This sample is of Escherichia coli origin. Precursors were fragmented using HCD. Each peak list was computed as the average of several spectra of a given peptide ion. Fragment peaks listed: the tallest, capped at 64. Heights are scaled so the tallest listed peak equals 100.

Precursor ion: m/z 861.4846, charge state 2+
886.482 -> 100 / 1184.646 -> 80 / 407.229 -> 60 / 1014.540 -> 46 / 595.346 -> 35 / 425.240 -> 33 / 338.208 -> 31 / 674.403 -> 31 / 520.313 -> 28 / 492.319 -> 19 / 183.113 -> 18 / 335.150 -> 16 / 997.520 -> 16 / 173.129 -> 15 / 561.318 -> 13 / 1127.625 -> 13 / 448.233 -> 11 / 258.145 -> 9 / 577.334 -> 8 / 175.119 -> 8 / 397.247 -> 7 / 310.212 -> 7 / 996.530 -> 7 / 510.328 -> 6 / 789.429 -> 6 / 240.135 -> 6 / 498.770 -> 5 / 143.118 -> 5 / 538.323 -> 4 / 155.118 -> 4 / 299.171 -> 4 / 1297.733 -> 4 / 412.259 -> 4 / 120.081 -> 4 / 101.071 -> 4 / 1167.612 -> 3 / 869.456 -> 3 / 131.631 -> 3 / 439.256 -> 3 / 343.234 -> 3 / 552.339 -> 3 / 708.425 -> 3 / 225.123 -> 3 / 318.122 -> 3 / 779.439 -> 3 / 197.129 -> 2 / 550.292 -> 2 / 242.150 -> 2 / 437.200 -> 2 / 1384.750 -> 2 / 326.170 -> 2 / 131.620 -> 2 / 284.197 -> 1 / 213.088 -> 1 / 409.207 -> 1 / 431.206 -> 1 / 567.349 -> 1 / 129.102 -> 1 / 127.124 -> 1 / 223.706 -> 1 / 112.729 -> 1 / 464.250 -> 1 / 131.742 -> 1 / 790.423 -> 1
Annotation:
886.482 y7+
1184.646 y10+
407.229 b4-H2O+
1014.540 y8+
595.346 b6+
425.240 b4+
338.208 b3+
674.403 y5+
520.313 b5-H2O+
335.150 y2+
997.520 y8-NH3+
561.318 y4+
1127.625 y9+
448.233 y3+
258.145 internal SIG
577.334 b6-H2O+
175.119 y1+
397.247 a4+
310.212 a3+
996.530 y8-H2O+
510.328 a5+
789.429 y6+
240.135 internal SIG-H2O
498.770 y8-H2O++
538.323 b5+
299.171 internal GIQ
1297.733 y11+
412.259 internal IGIQ
101.071 imm. Q
1167.612 y10-NH3+
869.456 y7-NH3+
439.256 internal PDIL
552.339 internal PDILI
708.425 b7+
225.123 b2+
318.122 y2-NH3+
197.129 a2+
242.150 internal IQ
1384.750 y12+
326.170 internal PDI
284.197 internal IGI
213.088 internal PD
431.206 y3-NH3+
567.349 a6+
790.423 y6+ 13C
Interpretation: E[Glu->pyro-Glu]LLSIGIQPDILIC[Carbamidomethyl]R [99%]
Modifications: cyclisation to pyroglutamate on E1 and carbamidomethylation on C14 | Elemental formula: C77H132N20O22S | Explained intensity: 88% | Organism: Escherichia coli | Stretches of unproven order: E1-L2